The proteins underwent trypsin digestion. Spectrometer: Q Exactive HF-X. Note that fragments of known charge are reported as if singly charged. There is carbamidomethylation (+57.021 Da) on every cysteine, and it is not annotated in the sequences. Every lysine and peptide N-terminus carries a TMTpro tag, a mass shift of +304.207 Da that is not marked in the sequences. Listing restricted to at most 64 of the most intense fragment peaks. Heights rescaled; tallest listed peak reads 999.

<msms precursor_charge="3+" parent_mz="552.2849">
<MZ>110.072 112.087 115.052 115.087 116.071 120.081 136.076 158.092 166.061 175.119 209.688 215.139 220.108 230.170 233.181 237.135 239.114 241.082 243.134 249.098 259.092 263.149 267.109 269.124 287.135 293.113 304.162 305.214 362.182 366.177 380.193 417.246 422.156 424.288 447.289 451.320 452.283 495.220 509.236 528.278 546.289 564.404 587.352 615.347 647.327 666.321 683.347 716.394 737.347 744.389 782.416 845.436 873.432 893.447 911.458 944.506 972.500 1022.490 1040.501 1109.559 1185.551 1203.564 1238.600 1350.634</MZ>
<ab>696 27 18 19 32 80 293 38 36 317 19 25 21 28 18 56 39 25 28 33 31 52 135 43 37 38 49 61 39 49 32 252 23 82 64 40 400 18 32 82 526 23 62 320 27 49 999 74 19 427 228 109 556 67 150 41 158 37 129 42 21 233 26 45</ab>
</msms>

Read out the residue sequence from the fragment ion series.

The precursor sits at m/z 552.2849 with charge 3+, so the neutral mass is 1653.833 Da.

y series from the C-terminal end, starting value H2O + H+ (19.018):
y1 175.119: +156.101 = R
y2 304.162: +129.043 = E
y3 417.246: +113.084 = L/I
y4 546.289: +129.043 = E
y5 683.347: +137.058 = H
y6 782.416: +99.069 = V
y7 911.458: +129.042 = E
y8 1040.501: +129.043 = E
y9 1203.564: +163.063 = Y
The gap from the last y ion to the whole peptide (MH+) is 451.28, which corresponds to F with the terminal +304.21

b ions read from the N-terminal end; the starting point is a proton (1.007):
b1 452.283: +451.276 = F with the terminal +304.21
b2 615.347: +163.064 = Y
b3 744.389: +129.042 = E
b4 873.432: +129.043 = E
b5 972.500: +99.068 = V
b6 1109.559: +137.059 = H
b7 1238.600: +129.041 = E
Gap between the last b ion and the whole peptide (MH+, less water): 398.23 = a gap that this step does not resolve

Match: FYEEVHELER, calculated mass 1653.832 Da. Note that the steps do not separate L from I.

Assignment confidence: 0.99
Marked peaks: 175.119 [y1+], 304.162 [y2+], 417.246 [y3+], 546.289 [y4+], 683.347 [y5+], 782.416 [y6+], 911.458 [y7+], 1040.501 [y8+], 1203.564 [y9+], 452.283 [b1+], 615.347 [b2+], 744.389 [b3+], 873.432 [b4+], 972.500 [b5+], 1109.559 [b6+], 1238.600 [b7+], 158.092 [y1-NH3+], 287.135 [y2-NH3+], 528.278 [y4-H2O+], 666.321 [y5-NH3+], 893.447 [y7-H2O+], 1022.490 [y8-H2O+], 1185.551 [y9-H2O+], 424.288 [a1+], 587.352 [a2+], 716.394 [a3+], 845.436 [a4+], 944.506 [a5+], 215.139 [int EL-CO], 237.135 [int VH], 239.114 [int HE-CO], 241.082 [int EE-H2O], 243.134 [int EL], 249.098 [int HE-H2O], 259.092 [int EE], 267.109 [int HE], 293.113 [int YE], 362.182 [int HEL-H2O], 366.177 [int EVH], 380.193 [int HEL], 422.156 [int YEE], 495.220 [int EEVH], 509.236 [int HELE], 110.072 [H immonium], 112.087 [R-NH3 immonium], 120.081 [F immonium], 136.076 [Y immonium], 305.214 [cleaved tag]